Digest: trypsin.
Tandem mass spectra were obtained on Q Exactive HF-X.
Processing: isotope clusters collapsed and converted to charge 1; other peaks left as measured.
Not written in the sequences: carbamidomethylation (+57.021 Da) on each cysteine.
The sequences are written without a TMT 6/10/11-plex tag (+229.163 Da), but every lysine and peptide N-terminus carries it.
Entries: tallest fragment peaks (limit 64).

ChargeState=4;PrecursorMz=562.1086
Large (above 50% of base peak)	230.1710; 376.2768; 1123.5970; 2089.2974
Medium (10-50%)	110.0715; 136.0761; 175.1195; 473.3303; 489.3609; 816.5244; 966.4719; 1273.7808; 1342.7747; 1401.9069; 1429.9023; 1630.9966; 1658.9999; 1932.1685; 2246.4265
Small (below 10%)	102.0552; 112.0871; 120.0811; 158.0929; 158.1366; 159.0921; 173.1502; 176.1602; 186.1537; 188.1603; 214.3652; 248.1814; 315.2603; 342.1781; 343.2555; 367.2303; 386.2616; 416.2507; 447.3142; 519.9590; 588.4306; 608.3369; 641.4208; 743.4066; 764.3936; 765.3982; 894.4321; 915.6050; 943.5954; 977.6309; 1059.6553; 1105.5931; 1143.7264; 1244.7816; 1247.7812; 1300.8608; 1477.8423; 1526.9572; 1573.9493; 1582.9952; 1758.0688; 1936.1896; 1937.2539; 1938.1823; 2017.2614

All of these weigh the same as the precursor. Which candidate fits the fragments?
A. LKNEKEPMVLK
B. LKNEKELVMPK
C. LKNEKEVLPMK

Final answer: A, LKNEKEPMVLK. Matched b and y ions: 9 for A, 7 for B and 6 for C.

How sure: 0.99
Ion assignments: 102.0552 imm. E, 230.1710 tag ion, 315.2603 a1, 343.2555 b1, 376.2768 y1, 489.3609 y2, 588.4306 y3, 816.5244 y5, 915.6050 a4, 943.5954 b4, 1300.8608 b5, 1401.9069 a6, 1429.9023 b6, 1526.9572 b7